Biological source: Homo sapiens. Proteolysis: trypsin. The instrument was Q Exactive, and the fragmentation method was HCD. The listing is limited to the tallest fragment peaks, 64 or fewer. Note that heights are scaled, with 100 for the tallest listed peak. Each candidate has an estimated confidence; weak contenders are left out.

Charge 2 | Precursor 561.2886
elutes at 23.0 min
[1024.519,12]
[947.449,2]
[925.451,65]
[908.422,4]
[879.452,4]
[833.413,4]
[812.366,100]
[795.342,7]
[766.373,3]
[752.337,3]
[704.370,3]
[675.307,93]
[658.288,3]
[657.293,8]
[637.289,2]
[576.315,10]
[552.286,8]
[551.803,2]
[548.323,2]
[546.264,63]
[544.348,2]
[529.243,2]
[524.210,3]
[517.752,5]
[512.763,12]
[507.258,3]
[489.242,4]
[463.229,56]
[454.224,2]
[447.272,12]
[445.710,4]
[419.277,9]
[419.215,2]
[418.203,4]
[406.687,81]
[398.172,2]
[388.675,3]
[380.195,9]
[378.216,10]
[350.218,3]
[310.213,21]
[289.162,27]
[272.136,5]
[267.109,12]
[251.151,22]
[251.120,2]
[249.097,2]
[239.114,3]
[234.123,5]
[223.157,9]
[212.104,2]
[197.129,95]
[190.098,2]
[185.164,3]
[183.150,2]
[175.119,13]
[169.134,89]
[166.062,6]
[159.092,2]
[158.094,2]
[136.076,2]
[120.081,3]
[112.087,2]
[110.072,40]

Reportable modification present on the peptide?
No, none to report.

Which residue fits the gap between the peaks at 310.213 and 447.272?
Peak-to-peak difference 137.059; matches histidine (H), residue mass 137.059.

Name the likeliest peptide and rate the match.
PVLHEGAENR, probability 99%

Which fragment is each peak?
- 175.119: y1
- 289.162: y2
- 418.203: y3
- 489.242: y4
- 546.264: y5
- 675.307: y6
- 812.366: y7
- 406.687: y7++
- 925.451: y8
- 463.229: y8++
- 1024.519: y9
- 512.763: y9++
- 197.129: b2
- 310.213: b3
- 447.272: b4
- 576.315: b5
- 704.370: b7
- 833.413: b8
- 158.094: y1-NH3
- 272.136: y2-NH3
- 529.243: y5-NH3
- 657.293: y6-H2O
- 795.342: y7-NH3
- 398.172: y7-NH3++
- 908.422: y8-NH3
- 454.224: y8-H2O++
- 169.134: a2
- 419.277: a4
- 548.323: a5
- 552.286: precursor-H2O++
- 223.157: int LH-CO
- 239.114: int HE-CO
- 249.097: int HE-H2O
- 251.151: int LH
- 267.109: int HE
- 350.218: int VLH
- 380.195: int LHE
- 110.072: imm. H
- 112.087: imm. R-NH3

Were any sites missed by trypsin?
No, none.

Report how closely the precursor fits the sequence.
m/z calculated: 561.2885. Resulting error: +0.1 ppm.